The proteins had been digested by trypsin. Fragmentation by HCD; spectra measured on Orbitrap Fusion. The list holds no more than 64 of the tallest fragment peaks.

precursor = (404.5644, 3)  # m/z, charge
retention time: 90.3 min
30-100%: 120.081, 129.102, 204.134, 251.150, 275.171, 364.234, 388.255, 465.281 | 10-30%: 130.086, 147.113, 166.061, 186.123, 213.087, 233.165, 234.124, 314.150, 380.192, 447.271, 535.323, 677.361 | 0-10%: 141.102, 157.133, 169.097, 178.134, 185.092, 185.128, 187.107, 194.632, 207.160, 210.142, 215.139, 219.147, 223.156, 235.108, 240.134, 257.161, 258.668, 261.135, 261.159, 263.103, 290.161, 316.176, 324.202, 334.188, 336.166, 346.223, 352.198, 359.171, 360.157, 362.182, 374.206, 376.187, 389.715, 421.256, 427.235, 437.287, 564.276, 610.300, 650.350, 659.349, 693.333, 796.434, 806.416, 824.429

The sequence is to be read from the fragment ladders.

For the precursor at m/z 404.5644 in charge state 3+, the neutral mass is 1210.671 Da.

The y series goes from the C-terminus, and its starting value is water plus a proton (19.018):
y1 147.113: +128.095 = K
y2 204.134: +57.021 = G
y3 275.171: +71.037 = A
y4 388.255: +113.084 = L/I
y5 535.323: +147.068 = F
y6 650.350: +115.027 = D
Remainder from the last y ion to MH+: 561.33 = a gap, not read here

b ladder as read from the N-terminus, with a proton (1.007) as the base:
b2 251.150: +250.143 = a gap that could be H + L/I
b3 364.234: +113.084 = L/I
b4 465.281: +101.047 = T
b6 677.361: +212.080 = a gap that could be D + P
b7 824.429: +147.068 = F

The complement of y 650.350 lies 97.05 from b 465.281: P

That gives [250.143 Da]LTPDFLAGK; these steps do not settle the rest. L stands for leucine or isoleucine, which have the same mass.

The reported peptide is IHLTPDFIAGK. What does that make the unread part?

Gap 250.143 -> IH (250.143)
Total: 1210.671 Da calculated, 1210.671 Da from the precursor.

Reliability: high, 99%
Ion assignments: y1 = 147.113, y2 = 204.134, y3 = 275.171, y4 = 388.255, y4^2+ = 194.632, y5 = 535.323, y6 = 650.350, y7^2+ = 374.206, b2 = 251.150, b3 = 364.234, b4 = 465.281, b6 = 677.361, b7 = 824.429, y1-H2O = 129.102, y1-NH3 = 130.086, y2-H2O = 186.123, y2-NH3 = 187.107, y3-H2O = 257.161, b3-H2O = 346.223, b4-H2O = 447.271, b6-H2O = 659.349, b7-H2O = 806.416, a2 = 223.156, a4 = 437.287, a7 = 796.434, int. IA-CO = 157.133, int. PD-CO = 185.092, int. IA = 185.128, int. PD = 213.087, int. LT = 215.139, int. FI-CO = 233.165, int. DF-CO = 235.108, int. FI = 261.159, int. DF = 263.103, int. HLT-H2O = 334.188, int. HLT = 352.198, int. PDF = 360.157, int. DFI = 376.187, Imm-F = 120.081